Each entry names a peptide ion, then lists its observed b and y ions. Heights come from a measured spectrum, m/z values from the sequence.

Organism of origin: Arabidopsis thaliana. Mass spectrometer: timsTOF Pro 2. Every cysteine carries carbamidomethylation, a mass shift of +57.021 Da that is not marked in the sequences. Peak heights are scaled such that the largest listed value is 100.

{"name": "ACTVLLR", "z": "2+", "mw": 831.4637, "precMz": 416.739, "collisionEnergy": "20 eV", "ms2": [[761.434,65,"y(6)"],[658.359,34,"b(6)"],[601.403,100,"y(5)"],[545.275,34,"b(5)"],[500.355,40,"y(4)"],[401.287,43,"y(3)"]]}

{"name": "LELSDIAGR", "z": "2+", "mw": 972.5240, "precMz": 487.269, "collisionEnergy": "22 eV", "ms2": [[860.447,29,"y(8)"],[731.405,100,"y(7)"],[618.321,48,"y(6)"],[531.289,27,"y(5)"],[416.262,30,"y(4)"],[356.218,23,"b(3)"],[243.134,41,"b(2)"]]}

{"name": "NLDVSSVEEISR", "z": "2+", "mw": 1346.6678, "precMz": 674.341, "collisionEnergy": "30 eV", "ms2": [[1120.548,55,"y(10)"],[1005.521,43,"y(9)"],[906.453,100,"y(8)"],[819.421,45,"y(7)"],[633.320,13,"y(5)"],[529.262,20,"b(5)"],[343.161,80,"b(3)"]]}

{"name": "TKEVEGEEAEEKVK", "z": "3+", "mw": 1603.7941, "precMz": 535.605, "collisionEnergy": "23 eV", "ms2": [[1147.548,42,"y(10)"],[1102.490,50,"b(10)"],[832.441,54,"y(7)"],[703.398,60,"y(6)"],[688.333,49,"y(12)^2"],[680.317,19,"b(12)^2"],[644.325,59,"b(6)"],[632.361,77,"y(5)"],[623.812,41,"y(11)^2"],[551.749,100,"b(10)^2"],[503.319,90,"y(4)"],[230.150,67,"b(2)"]]}

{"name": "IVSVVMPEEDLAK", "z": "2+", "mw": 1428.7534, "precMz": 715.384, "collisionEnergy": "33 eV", "ms2": [[1217.608,66,"y(11)"],[1130.576,52,"y(10)"],[1031.508,64,"y(9)"],[932.439,69,"y(8)"],[801.399,35,"y(7)"],[575.304,100,"y(5)"],[498.329,71,"b(5)"],[399.260,87,"b(4)"],[213.160,85,"b(2)"]]}

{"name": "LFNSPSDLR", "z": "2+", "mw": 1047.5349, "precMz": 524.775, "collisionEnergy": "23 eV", "ms2": [[935.458,66,"y(8)"],[874.430,71,"b(8)"],[788.390,87,"y(7)"],[674.347,91,"y(6)"],[587.315,83,"y(5)"],[462.235,50,"b(4)"],[403.230,71,"y(3)"],[375.203,100,"b(3)"],[288.203,58,"y(2)"],[261.160,55,"b(2)"]]}

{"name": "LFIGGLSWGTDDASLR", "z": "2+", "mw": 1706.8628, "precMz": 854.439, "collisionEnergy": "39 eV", "ms2": [[1334.634,100,"y(13)"],[1333.642,41,"b(13)"],[1277.612,68,"y(12)"],[1107.506,95,"y(10)"],[1020.474,52,"y(9)"],[874.482,54,"b(8)"],[834.395,66,"y(8)"],[777.374,74,"y(7)"],[676.326,60,"y(6)"],[601.371,45,"b(6)"],[488.287,71,"b(5)"],[446.272,58,"y(4)"],[375.235,75,"y(3)"],[261.160,59,"b(2)"]]}

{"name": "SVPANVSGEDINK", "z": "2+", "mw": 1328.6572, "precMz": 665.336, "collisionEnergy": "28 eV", "ms2": [[1143.564,58,"y(11)"],[1046.511,88,"y(10)"],[975.474,55,"y(9)"],[762.363,100,"y(7)"],[568.309,16,"b(6)"]]}

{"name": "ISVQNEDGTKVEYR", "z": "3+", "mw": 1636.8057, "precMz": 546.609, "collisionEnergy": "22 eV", "ms2": [[1210.570,35,"y(10)"],[852.457,65,"y(7)"],[762.868,42,"y(13)^2"],[719.352,61,"y(12)^2"],[669.818,54,"y(11)^2"],[650.823,57,"b(12)^2"],[428.250,100,"b(4)"],[338.182,50,"y(2)"]]}